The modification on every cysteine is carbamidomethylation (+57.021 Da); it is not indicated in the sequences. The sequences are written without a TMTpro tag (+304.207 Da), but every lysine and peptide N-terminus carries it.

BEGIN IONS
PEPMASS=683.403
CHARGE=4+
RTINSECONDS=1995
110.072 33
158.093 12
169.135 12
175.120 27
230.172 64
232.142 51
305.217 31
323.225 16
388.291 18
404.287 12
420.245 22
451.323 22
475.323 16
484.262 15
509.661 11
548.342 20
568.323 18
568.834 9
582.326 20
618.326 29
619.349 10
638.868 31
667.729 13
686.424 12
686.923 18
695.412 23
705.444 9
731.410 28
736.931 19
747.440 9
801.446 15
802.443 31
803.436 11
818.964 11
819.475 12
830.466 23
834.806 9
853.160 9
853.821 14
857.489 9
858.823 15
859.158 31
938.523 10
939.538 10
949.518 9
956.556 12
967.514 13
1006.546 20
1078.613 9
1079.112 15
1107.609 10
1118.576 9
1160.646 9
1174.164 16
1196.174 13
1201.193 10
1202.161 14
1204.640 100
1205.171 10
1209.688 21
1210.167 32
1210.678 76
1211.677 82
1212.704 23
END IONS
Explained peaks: 1204.640 = y12 | 232.142 = y2 | 305.217 = whole tag | 802.443 = y8 | 618.326 = y6 | 731.410 = y7 | 175.120 = y1 | 420.245 = b1 | 1006.546 = y10 | 158.093 = y1-NH3 | 509.661 = b5+++ | 949.518 = y9
Best match: DKQNKPTGFALGSIEGR
Confidence: confident
Explained intensity: 28%
Backbone bonds with an ion: 9 of 16
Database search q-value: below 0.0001
Neutral mass: 2729.583 Da
Order not shown by the fragments: K2-K5, P6-T7, G12-E15

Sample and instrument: Sample origin: Mus musculus. Sample details: material: medial prefrontal cortex. The digest was prepared with trypsin. These spectra were measured on Orbitrap Fusion Lumos.